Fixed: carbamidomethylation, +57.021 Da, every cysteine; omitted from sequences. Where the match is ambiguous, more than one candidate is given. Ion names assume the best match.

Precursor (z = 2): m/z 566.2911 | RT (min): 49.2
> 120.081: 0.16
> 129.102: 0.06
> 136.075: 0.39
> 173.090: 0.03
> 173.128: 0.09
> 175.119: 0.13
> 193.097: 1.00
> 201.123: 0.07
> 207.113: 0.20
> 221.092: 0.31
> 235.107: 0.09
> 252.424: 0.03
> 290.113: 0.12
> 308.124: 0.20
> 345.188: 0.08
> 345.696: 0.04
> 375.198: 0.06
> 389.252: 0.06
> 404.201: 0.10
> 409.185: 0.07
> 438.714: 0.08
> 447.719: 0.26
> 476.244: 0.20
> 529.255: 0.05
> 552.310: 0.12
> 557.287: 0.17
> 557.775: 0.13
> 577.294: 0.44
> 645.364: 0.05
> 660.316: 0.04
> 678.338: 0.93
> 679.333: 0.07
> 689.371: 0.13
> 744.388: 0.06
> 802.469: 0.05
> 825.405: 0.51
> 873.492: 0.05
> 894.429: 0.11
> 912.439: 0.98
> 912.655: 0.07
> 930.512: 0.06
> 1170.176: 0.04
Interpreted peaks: 175.12 = y1, 389.25 = y3, 552.31 = y4, 689.37 = y5, 345.19 = y5 2+, 802.47 = y6, 873.49 = y7, 557.29 = prec-H2O 2+, 557.78 = prec-NH3 2+, 136.08 = Y immonium
Sequence: EEALHYLTR 0.90
Calculated mass: 1130.5720 Da
Explained intensity: 16%
Cleavages seen: 6 of 8
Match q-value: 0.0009
Observed mass: 1130.568 Da
Stretches of unproven order: L7-T8

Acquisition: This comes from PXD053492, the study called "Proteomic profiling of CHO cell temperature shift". Organism: Cricetulus griseus. Digestion: trypsin. Fragment spectra were generated by HCD and measured on Orbitrap Eclipse.